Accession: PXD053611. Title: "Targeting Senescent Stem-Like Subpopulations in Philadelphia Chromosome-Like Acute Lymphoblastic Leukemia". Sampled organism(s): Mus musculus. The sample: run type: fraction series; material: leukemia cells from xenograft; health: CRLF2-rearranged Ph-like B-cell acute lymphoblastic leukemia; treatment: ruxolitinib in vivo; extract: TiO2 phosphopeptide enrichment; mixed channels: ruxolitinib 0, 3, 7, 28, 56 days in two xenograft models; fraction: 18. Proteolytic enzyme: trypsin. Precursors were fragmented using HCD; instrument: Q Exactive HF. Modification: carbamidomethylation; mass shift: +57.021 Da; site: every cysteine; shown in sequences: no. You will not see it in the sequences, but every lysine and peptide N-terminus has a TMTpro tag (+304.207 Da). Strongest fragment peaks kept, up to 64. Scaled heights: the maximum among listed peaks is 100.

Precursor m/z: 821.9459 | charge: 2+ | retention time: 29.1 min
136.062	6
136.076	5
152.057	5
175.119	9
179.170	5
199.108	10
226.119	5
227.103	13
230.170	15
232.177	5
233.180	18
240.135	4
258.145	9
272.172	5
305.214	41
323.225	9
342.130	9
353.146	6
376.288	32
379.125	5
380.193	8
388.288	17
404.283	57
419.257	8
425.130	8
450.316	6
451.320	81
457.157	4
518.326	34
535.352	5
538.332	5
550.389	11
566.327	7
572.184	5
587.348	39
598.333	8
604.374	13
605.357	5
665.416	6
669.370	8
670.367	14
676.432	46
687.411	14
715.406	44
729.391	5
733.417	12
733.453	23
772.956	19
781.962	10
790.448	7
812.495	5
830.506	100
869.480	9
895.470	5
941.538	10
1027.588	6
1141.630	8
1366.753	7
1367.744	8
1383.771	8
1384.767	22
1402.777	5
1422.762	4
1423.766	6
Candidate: VNS(ph)QPGPQK
Confidence: 99%
Alternatives: none close
Modified residues: phosphorylation on S3 | Bonds covered: 6 of 8 | Protein's organism: Mus musculus | Neutral mass: 1641.877 Da | Order not shown by the fragments: S3-Q4, P7-Q8
Matched peaks:
136.062	6 <n/a>
136.076	5 <n/a>
152.057	5 <n/a>
175.119	9 <n/a>
179.170	5 <n/a>
199.108	10 <n/a>
226.119	5 <int. QP>
227.103	13 <n/a>
230.170	15 <n/a>
232.177	5 <n/a>
233.180	18 <n/a>
240.135	4 <n/a>
258.145	9 <n/a>
272.172	5 <n/a>
305.214	41 <cleaved tag>
323.225	9 <n/a>
342.130	9 <n/a>
353.146	6 <n/a>
376.288	32 <a1>
379.125	5 <n/a>
380.193	8 <int. QPGP>
388.288	17 <n/a>
404.283	57 <b1>
419.257	8 <n/a>
425.130	8 <n/a>
450.316	6 <n/a>
451.320	81 <y1>
457.157	4 <n/a>
518.326	34 <b2>
535.352	5 <n/a>
538.332	5 <n/a>
550.389	11 <n/a>
566.327	7 <n/a>
572.184	5 <n/a>
587.348	39 <b3-H3PO4>
598.333	8 <n/a>
604.374	13 <n/a>
605.357	5 <n/a>
665.416	6 <n/a>
669.370	8 <n/a>
670.367	14 <n/a>
676.432	46 <y3>
687.411	14 <n/a>
715.406	44 <b4-H3PO4>
729.391	5 <n/a>
733.417	12 <n/a>
733.453	23 <y4>
772.956	19 <precursor-H3PO4++>
781.962	10 <n/a>
790.448	7 <n/a>
812.495	5 <n/a>
830.506	100 <y5>
869.480	9 <b6-H3PO4>
895.470	5 <n/a>
941.538	10 <y6-NH3>
1027.588	6 <y7-H3PO4>
1141.630	8 <y8-H3PO4>
1366.753	7 <n/a>
1367.744	8 <n/a>
1383.771	8 <n/a>
1384.767	22 <n/a>
1402.777	5 <n/a>
1422.762	4 <n/a>
1423.766	6 <n/a>